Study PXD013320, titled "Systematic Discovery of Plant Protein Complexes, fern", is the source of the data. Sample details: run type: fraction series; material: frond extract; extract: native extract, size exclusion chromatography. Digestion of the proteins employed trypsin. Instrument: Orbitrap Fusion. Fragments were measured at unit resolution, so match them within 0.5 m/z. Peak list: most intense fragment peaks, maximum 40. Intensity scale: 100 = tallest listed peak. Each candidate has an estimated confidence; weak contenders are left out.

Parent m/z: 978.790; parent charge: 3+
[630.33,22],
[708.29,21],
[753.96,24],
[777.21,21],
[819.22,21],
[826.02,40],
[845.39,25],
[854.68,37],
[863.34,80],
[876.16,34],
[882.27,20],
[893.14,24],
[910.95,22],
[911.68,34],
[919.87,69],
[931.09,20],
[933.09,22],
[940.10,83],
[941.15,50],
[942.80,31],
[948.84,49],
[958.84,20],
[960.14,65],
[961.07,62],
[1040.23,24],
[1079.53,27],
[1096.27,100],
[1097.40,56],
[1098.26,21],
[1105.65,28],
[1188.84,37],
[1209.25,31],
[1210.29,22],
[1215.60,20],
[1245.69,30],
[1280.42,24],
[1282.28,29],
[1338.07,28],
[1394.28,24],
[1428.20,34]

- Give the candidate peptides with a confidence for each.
  LSPFGSHSDSPDSNPEALGVYM(ox)ANALNK (prob. 99%)

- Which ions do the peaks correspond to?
  753.96	y14^2 or b15-H2O^2
777.21	y7
819.22	b16-NH3^2 or b16-H2O^2
863.34	b17^2
911.68	y17^2
919.87	b18^2
940.10	y8
941.15	y8 M+1
948.84	b19^2
960.14	y18^2
1079.53	b21^2
1096.27	y10
1097.40	y10 M+1
1188.84	b23^2
1209.25	y11
1210.29	y11 M+1
1245.69	y24^2 or b24^2
1280.42	y12
1394.28	b27^2
1428.20	b14

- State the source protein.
  NADH:flavin oxidoreductase/NADH oxidase N-terminal domain-containing protein (KP509_11G058100, A0A8T2TUW8), residues 247 to 274.